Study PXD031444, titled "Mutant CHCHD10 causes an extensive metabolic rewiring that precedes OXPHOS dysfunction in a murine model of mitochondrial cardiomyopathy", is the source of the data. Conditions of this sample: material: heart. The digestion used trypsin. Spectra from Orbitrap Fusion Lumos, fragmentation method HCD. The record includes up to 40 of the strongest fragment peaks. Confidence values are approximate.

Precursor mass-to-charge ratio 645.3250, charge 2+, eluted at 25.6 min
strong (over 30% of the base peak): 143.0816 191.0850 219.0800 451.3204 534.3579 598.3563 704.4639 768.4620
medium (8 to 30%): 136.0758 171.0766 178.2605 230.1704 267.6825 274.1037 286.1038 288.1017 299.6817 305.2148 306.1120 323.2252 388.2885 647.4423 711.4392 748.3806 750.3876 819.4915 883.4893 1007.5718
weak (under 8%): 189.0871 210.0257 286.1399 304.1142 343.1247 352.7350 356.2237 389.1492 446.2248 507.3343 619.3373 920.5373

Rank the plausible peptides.
SMSTDGLM(ox)K(tmtpro)
Estimated probability: 99%

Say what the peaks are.
171.0766 is int ST-H2O, 189.0871 is int ST, 191.0850 is a2+, 219.0800 is b2+, 274.1037 is int TDG, 286.1038 is int STD-H2O, 286.1399 is int DGL, 288.1017 is b3-H2O+, 304.1142 is int STD, 305.2148 is cleaved tag, 306.1120 is b3+, 389.1492 is b4-H2O+, 451.3204 is y1+, 534.3579 is y2-CH4SO+, 598.3563 is y2+, 647.4423 is y3-CH4SO+, 704.4639 is y4-CH4SO+, 711.4392 is y3+, 768.4620 is y4+, 819.4915 is y5-CH4SO+, 883.4893 is y5+, 920.5373 is y6-CH4SO+, 1007.5718 is y7-CH4SO+

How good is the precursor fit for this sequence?
Calculation gives m/z 645.3237, hence an error of +2.1 ppm.

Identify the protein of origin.
Citrate synthase, mitochondrial (Cs, Q9CZU6), residues 451 to 459.